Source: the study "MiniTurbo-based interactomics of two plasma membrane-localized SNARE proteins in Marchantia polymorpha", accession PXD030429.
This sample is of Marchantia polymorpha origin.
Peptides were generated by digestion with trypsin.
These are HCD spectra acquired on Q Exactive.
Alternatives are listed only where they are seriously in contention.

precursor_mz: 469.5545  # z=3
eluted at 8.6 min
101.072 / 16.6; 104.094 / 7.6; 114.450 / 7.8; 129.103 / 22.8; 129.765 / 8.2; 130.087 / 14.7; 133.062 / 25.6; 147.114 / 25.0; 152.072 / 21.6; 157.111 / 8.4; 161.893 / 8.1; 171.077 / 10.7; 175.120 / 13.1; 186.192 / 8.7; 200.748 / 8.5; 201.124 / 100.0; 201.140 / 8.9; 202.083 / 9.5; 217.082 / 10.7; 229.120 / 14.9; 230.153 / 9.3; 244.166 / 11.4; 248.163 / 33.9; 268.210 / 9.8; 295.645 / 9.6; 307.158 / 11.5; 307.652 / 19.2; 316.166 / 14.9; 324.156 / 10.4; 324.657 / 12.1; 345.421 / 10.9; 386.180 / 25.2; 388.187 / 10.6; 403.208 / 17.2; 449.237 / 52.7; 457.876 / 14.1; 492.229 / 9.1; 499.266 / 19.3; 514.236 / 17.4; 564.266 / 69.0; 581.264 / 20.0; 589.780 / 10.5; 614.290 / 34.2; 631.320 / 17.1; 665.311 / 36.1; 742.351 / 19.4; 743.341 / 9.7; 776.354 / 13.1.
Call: DLRNDQTDSNTK
How sure: almost certain
Other possibilities: -
Mods: none
Molecular formula: C54H91N19O25
Error: -1.2 ppm
Share of listed intensity explained: 68%
Bond coverage: 8 of 11
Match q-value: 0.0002
Fragment annotation:
imm(Q) 101.072
y(1)-H2O+ 129.103
y(1)-NH3+ 130.087
y(1)+ 147.114
a(2)+ 201.124
SN internal 202.083
TD internal 217.082
b(2)+ 229.120
y(2)-H2O+ 230.153
y(2)+ 248.163
b(5)++ 307.652
y(6)-H2O++ 324.156
RND internal 386.180
y(7)-H2O++ 388.187
y(4)+ 449.237
b(4)+ 499.266
b(9)-H2O++ 514.236
y(5)+ 564.266
y(10)-NH3++ 581.264
y(10)++ 589.780
b(5)+ 614.290
y(6)+ 665.311
b(6)+ 742.351
y(7)-NH3+ 776.354